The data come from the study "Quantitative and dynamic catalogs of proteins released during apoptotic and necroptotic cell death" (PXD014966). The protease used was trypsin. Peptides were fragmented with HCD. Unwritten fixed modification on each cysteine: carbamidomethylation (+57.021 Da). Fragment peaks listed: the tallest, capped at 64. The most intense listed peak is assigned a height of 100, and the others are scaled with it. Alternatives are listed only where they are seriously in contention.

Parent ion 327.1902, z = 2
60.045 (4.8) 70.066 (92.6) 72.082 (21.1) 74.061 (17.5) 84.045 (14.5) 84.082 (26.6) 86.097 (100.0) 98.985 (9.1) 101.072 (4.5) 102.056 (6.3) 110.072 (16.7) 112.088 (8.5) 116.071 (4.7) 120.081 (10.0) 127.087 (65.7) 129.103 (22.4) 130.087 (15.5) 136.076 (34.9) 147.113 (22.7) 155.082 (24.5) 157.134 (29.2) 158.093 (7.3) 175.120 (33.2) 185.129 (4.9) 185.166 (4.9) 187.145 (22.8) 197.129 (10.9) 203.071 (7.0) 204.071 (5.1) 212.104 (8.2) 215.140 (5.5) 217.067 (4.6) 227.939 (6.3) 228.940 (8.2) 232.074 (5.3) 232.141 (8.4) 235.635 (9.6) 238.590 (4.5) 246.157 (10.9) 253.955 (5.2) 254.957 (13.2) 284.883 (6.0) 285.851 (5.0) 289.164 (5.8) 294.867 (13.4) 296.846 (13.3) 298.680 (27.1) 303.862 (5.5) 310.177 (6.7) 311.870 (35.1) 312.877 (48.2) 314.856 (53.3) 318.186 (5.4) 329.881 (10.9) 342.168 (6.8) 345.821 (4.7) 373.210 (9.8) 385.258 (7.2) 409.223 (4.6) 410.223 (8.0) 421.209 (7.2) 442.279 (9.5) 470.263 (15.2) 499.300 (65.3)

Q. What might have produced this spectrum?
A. GPGGPLR (0.90) or GPGPLGR (0.05)
Different peptides fit this precursor.

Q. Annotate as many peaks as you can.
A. 86.097 -> L/I immonium, 70.066 -> P immonium, 127.087 -> a2, 499.300 -> y5, 175.120 -> y1, 298.680 -> y6^2, 155.082 -> b2, 442.279 -> y4, 112.088 -> R-17 immonium, 212.104 -> b3, 158.093 -> y1-17, 385.258 -> y3, 318.186 -> parent-18^2